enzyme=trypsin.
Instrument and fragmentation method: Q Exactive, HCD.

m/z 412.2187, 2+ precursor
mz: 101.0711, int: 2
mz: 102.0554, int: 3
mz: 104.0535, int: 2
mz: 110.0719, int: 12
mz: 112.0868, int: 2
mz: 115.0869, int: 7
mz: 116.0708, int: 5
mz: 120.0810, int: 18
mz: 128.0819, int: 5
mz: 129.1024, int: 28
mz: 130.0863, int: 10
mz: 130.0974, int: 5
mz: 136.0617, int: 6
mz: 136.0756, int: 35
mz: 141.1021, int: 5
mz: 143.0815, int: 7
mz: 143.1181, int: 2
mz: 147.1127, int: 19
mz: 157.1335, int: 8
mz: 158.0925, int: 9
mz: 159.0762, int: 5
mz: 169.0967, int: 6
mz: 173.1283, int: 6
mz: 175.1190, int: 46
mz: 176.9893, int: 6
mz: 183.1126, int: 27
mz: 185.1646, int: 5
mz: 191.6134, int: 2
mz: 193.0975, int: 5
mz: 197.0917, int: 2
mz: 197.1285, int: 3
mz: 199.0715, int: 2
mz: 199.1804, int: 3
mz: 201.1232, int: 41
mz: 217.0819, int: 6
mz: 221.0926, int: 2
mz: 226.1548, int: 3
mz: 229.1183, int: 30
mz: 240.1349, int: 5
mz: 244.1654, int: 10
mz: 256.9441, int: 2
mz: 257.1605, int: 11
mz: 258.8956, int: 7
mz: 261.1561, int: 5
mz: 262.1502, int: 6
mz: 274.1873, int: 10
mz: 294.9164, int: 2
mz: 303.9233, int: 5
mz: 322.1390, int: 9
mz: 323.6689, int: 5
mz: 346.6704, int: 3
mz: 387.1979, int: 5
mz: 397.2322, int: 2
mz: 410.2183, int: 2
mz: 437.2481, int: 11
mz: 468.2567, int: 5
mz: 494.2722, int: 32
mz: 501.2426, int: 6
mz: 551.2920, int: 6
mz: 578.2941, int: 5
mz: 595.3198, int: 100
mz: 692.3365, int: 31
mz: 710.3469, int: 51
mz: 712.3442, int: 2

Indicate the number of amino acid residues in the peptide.
Number of residues: 7.

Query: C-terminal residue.
Arginine, written R.

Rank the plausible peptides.
1. LDTGYVR 0.99

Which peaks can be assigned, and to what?
ion	m/z
immonium R-NH3	112.0868
immonium Y	136.0756
y1-NH3	158.0925
TG internal	159.0762
y1	175.1190
GY-CO internal	193.0975
DT-H2O internal	199.0715
a2	201.1232
DT internal	217.0819
GY internal	221.0926
b2	229.1183
y2-NH3	257.1605
y2	274.1873
TGY internal	322.1390
y6-H2O²⁺	346.6704
y3	437.2481
y4	494.2722
y5-NH3	578.2941
y5	595.3198
y6-H2O	692.3365
y6	710.3469

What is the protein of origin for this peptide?
Serine/threonine-protein kinase CG17528 (CG17528, Q7PLI7), residues 353 to 359.

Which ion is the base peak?
The peak at m/z 595.3198 is the ion y5, which here means the last 5 residues (TGYVR), charge 1+.

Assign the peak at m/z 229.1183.
m/z 229.1183: b2, the first 2 residues (LD), charge 1+.

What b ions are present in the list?
b2.